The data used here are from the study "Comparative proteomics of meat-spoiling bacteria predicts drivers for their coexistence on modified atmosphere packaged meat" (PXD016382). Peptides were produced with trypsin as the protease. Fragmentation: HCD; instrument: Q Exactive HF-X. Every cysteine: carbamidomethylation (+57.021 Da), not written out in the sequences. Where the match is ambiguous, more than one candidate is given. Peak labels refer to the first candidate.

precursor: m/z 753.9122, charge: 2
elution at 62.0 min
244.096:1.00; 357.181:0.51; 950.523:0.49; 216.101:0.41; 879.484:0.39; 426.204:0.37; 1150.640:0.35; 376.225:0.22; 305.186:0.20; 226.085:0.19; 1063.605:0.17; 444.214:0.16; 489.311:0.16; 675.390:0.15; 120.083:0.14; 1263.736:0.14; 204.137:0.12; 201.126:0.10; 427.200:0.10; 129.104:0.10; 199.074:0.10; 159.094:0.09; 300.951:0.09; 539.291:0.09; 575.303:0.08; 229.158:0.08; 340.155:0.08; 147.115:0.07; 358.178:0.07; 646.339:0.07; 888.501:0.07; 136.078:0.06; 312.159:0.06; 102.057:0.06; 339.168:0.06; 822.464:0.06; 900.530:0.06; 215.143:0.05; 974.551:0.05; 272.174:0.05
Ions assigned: {"102.057": "imm(E)", "120.083": "imm(F)", "129.104": "y1-H2O+", "147.115": "y1+", "159.094": "imm(W)", "201.126": "LS internal", "204.137": "y2+", "216.101": "a2+", "226.085": "b2-H2O+", "244.096": "b2+", "305.186": "y3+", "339.168": "b3-H2O+", "340.155": "b3-NH3+", "357.181": "b3+", "376.225": "y4+", "426.204": "b4-H2O+", "444.214": "b4+", "489.311": "y5+", "539.291": "b5-H2O+", "675.390": "y6+", "822.464": "y7+", "879.484": "y8+", "950.523": "y9+", "1063.605": "y10+", "1150.640": "y11+", "1263.736": "y12+"}
Putative peptide: NELSIAGFWLATGK (confidence 99%)
Calculated monoisotopic mass: 1505.7878 Da | Error: +14.6 ppm | Share of listed intensity explained: 85% | Backbone bonds with an ion: 12 of 13 | Protein match: Lipoprotein (RAK27_14845, A0AAW9JWE3) | Residues: 70-83